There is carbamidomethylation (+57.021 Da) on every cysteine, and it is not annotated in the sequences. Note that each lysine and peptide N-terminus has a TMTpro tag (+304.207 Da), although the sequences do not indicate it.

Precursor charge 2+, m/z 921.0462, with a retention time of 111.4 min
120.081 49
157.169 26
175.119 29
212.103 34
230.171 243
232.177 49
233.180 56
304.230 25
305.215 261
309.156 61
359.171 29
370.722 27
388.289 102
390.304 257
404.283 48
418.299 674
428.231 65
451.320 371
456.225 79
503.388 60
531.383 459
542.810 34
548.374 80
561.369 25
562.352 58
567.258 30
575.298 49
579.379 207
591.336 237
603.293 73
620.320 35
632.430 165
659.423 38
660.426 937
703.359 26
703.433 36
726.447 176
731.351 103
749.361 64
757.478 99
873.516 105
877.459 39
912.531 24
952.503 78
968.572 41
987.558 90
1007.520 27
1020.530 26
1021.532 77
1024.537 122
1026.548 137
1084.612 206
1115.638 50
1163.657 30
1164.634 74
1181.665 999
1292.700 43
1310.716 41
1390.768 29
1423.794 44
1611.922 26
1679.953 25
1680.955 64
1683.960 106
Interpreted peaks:
120.081,F immonium
212.103,PN internal
305.215,whole tag
309.156,PPN internal
359.171,PNF internal
390.304,a1+
418.299,b1+
451.320,y1+
456.225,PPNF internal
503.388,a2+
531.383,b2+
542.810,y6++
561.369,y2-H2O+
562.352,y2-NH3+
579.379,y2+
591.336,y7++
603.293,PPNFF internal
632.430,a3+
660.426,b3+
726.447,y3+
731.351,PPNFFQ internal
757.478,b4+
873.516,y4+
912.531,precursor-NH3++
968.572,b6+
987.558,y5+
1084.612,y6+
1115.638,b7+
1164.634,y7-NH3+
1181.665,y7+
1292.700,y8-H2O+
1310.716,y8+
1390.768,b9+
1423.794,y9+
Possible identities: {"LLEPPNFFQK": 0.99}
Calculated mass: 1840.0744 Da
Precursor error: +1.9 ppm
Intensity explained: 78%
Bond coverage: 9 of 9
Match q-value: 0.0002
Source protein: Poly(A) polymerase gamma (PAPOLG, Q9BWT3)
Protein positions: 360-369
Protein's organism: Homo sapiens
Observed mass: 1840.078 Da

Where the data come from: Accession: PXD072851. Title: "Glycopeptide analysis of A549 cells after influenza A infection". Sample details: organism: Homo sapiens; influenza A virus; strain: A549; material: cells; fraction: F14. The digest was prepared with trypsin. How were the ions fragmented? By HCD.